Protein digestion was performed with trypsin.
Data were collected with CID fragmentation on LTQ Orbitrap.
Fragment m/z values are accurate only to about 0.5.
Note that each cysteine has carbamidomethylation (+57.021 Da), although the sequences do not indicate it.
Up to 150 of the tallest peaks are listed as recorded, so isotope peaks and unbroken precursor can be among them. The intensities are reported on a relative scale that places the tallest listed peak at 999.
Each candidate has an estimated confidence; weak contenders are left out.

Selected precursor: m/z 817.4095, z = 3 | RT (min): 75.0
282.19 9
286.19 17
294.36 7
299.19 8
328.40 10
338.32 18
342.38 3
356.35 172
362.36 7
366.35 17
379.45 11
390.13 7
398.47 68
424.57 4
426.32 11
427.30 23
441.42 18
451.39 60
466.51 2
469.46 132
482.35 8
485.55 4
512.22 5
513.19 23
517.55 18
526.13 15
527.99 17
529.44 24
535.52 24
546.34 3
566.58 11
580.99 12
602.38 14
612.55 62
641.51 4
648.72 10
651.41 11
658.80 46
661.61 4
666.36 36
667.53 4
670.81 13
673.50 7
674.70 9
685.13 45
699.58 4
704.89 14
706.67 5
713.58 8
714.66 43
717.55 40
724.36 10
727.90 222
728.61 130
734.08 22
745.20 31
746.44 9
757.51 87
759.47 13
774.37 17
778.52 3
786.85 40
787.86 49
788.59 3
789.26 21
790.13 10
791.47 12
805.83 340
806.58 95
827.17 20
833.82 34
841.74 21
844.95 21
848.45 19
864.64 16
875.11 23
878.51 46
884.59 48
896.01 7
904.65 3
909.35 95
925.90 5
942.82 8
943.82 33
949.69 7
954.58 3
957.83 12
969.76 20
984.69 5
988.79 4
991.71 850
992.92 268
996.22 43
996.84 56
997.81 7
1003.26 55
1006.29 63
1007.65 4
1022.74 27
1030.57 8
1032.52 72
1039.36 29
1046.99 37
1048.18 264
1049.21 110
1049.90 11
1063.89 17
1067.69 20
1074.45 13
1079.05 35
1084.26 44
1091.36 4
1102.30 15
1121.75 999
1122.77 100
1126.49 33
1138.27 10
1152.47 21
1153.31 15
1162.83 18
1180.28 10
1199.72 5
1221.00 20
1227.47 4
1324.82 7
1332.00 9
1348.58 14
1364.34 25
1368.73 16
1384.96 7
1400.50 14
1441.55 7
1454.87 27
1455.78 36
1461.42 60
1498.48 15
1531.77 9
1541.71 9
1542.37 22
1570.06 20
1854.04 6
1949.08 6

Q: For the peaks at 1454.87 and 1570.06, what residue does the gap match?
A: The spacing of 115.19 matches aspartate (D), whose residue mass is 115.03.

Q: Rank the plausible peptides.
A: AHFLPEEGDARYTAEEVGAIFK
Certainty: firm, 99%

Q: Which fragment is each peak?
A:
y5+: 535.52
y13+: 1454.87
y13++: 727.90
y14+: 1570.06
y16++: 878.51
y18++: 991.71
y19++: 1048.18
y20++: 1121.75
b3+: 356.35
b4+: 469.46
b11++: 612.55
b16++: 909.35
b19++: 1022.74
b20++: 1079.05
b4-H2O+: 451.39
b12-H2O++: 685.13

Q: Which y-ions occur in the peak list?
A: y5, y13, y14, y16, y18, y19 and y20.